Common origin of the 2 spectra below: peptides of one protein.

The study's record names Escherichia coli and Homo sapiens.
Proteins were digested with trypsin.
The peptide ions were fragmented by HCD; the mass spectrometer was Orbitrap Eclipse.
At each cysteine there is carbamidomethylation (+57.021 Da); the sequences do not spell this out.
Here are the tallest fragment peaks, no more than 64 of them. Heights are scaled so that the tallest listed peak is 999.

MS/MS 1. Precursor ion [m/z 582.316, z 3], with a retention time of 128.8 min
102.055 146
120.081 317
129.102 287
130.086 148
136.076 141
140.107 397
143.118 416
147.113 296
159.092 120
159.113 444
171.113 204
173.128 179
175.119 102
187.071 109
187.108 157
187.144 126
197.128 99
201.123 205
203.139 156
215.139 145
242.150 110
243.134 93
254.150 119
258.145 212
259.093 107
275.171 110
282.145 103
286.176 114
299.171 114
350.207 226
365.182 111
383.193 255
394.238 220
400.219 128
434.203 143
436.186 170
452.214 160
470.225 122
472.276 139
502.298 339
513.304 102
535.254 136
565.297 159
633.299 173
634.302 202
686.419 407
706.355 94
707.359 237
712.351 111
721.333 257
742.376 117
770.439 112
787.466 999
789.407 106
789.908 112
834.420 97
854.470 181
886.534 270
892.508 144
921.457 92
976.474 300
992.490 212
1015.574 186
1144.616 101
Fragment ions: 147.113 y1 +K; 275.171 y2 +Q; 502.298 y4 +NL; 686.419 y5 +K(+56.03); 787.466 y6 +T; 394.238 y6^2; 886.534 y7 +V; 1015.574 y8 +E; 1144.616 y9 +E; 187.071 b2 +EG; 129.102 y1-18; 130.086 y1-17; 258.145 y2-17; 770.439 y6-17; 282.145 b3-18; 383.193 b4-18; 470.225 b5-18; 712.351 b7-18; 102.055 a1; 400.219 int TK(+56.03)N; 513.304 int TK(+56.03)NL
Peptide: EGLTSIEEVTK(+56.03)NLQK (confidence 0.90)

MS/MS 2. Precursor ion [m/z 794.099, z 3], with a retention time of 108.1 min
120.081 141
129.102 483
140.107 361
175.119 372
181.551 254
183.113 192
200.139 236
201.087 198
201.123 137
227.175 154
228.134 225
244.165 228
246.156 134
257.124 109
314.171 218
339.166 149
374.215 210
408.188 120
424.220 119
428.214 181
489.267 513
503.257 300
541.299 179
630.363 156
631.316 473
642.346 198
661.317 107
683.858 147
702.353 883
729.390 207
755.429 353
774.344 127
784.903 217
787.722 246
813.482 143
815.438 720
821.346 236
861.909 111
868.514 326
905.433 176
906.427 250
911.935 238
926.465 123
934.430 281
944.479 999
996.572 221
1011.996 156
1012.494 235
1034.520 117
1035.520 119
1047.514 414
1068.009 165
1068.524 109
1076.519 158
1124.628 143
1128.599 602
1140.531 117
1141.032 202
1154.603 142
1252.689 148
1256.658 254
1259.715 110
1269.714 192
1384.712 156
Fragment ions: 175.119 y1 +R; 246.156 y2 +A; 374.215 y3 +Q; 503.257 y4 +E; 631.316 y5 +Q; 702.353 y6 +A; 815.438 y7 +L; 944.479 y8 +E; 1128.599 y9 +K(+56.03); 1256.658 y10 +Q; 1384.712 y11 +Q; 642.346 b6; 755.429 b7 +L; 868.514 b8 +L; 996.572 b9 +Q; 1124.628 b10 +Q; 1252.689 b11 +Q; 926.465 y8-18; 683.858 y11-18^2; 200.139 int KA; 201.087 int AE; 227.175 int LL; 257.124 int QQ; 314.171 int K(+56.03)E
Peptide: LKAEAELLQQQK(+56.03)ELAQEQAR (confidence 0.90)

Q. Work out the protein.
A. Plectin (PLEC, Q15149, Homo sapiens).